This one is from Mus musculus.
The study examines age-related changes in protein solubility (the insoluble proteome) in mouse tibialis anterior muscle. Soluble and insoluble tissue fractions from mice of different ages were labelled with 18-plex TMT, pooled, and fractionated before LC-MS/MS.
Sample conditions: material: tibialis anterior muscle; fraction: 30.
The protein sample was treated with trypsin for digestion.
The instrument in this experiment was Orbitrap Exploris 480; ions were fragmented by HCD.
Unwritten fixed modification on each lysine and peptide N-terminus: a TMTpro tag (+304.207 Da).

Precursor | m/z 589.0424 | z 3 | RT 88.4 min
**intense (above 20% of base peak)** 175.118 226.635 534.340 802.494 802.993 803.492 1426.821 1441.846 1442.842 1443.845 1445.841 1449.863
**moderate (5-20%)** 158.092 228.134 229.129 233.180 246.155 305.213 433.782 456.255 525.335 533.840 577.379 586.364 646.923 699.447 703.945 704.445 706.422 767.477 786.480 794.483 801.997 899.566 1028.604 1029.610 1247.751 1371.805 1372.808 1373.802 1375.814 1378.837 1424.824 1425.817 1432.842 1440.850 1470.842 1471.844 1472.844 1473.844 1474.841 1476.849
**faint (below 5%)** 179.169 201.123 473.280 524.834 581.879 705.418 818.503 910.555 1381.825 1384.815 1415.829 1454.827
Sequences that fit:
  KEISILNIAR (99%)
Elemental formula: C67[13C]14H143N17[15N]4O21
Monoisotopic mass: 1764.1118 Da
Precursor mass error: -3.7 ppm
Bond coverage: 9 of 9
Protein match: Titin (Ttn, A2ASS6)
Location: 33083-33092
Species: Mus musculus
Measured neutral mass: 1764.105 Da
Order taken from the database: none
Fragment ions: y1-NH3 (158.09) | y1 (175.12) | y2-NH3 (229.13) | y2 (246.16) | whole tag (305.21) | b2++ (433.78) | y4-NH3 (456.26) | y4 (473.28) | b4-H2O++ (524.83) | b4-H2O++ M+1 (525.34) | b4++ (533.84) | b4++ M+1 (534.34) | y5 (586.36) | b6++ (646.92) | y6 (699.45) | b7++ (703.95) | b7++ M+1 (704.45) | y7 (786.48) | y8 (899.57) | y9 (1028.60)